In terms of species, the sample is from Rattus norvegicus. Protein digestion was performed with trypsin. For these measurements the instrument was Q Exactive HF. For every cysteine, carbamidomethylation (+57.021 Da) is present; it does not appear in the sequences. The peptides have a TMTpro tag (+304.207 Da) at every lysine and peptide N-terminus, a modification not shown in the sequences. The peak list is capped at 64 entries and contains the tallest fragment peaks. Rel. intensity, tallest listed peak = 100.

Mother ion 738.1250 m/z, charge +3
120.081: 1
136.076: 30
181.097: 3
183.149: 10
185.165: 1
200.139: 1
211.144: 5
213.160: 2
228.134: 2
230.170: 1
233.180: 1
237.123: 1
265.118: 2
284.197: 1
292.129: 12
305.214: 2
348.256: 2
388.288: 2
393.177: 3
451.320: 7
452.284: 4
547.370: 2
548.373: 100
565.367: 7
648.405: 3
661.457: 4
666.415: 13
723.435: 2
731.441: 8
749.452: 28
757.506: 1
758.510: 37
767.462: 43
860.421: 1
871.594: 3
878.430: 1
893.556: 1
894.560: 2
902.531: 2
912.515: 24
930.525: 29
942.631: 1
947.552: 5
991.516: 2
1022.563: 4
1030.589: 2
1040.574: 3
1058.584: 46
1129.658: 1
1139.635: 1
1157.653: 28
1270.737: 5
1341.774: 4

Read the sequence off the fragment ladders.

The precursor's neutral mass is 2211.353 Da, given m/z 738.1250 and charge 3+.

Start at 19.018 (water plus a proton) and follow the y series from the C-terminus:
y1 451.320: +432.302 = K(+304.21)
y2 548.373: +97.053 = P
y3 661.457: +113.084 = L/I
y4 758.510: +97.053 = P
y5 871.594: +113.084 = L/I
y6 942.631: +71.037 = A
Beyond the last y ion, up to the whole peptide (MH+): 1269.73 = a gap, left open

b-ion ladder, read starting at the N-terminus, from a single proton (1.007):
b1 452.284: +451.277 = F with the terminal +304.21
b2 565.367: +113.083 = L/I
b3 666.415: +101.048 = T
b4 767.462: +101.047 = T
b5 930.525: +163.063 = Y
b6 1058.584: +128.059 = Q
b7 1157.653: +99.069 = V
b8 1270.737: +113.084 = L/I
b9 1341.774: +71.037 = A

We match the spectrum to FLTTYQVLALPIPK, calculated mass 2211.353 Da. The mass differences alone cannot distinguish L from I.

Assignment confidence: 0.99
Ion assignments:
* 451.320 = y1 +K
* 548.373 = y2 +P
* 661.457 = y3 +I
* 758.510 = y4 +P
* 871.594 = y5 +L
* 942.631 = y6 +A
* 452.284 = b1 +F
* 565.367 = b2 +L
* 666.415 = b3 +T
* 767.462 = b4 +T
* 930.525 = b5 +Y
* 1058.584 = b6 +Q
* 1157.653 = b7 +V
* 1270.737 = b8 +L
* 1341.774 = b9 +A
* 648.405 = b3-H2O
* 749.452 = b4-H2O
* 912.515 = b5-H2O
* 1040.574 = b6-H2O
* 1139.635 = b7-H2O
* 902.531 = a5
* 1030.589 = a6
* 1129.658 = a7
* 183.149 = int. LP-CO
* 185.165 = int. VL-CO
* 200.139 = int. QV-CO
* 211.144 = int. LP
* 213.160 = int. VL
* 228.134 = int. QV
* 237.123 = int. TY-CO
* 265.118 = int. TY
* 284.197 = int. VLA
* 292.129 = int. YQ
* 393.177 = int. TYQ
* 120.081 = immonium F
* 136.076 = immonium Y
* 305.214 = whole tag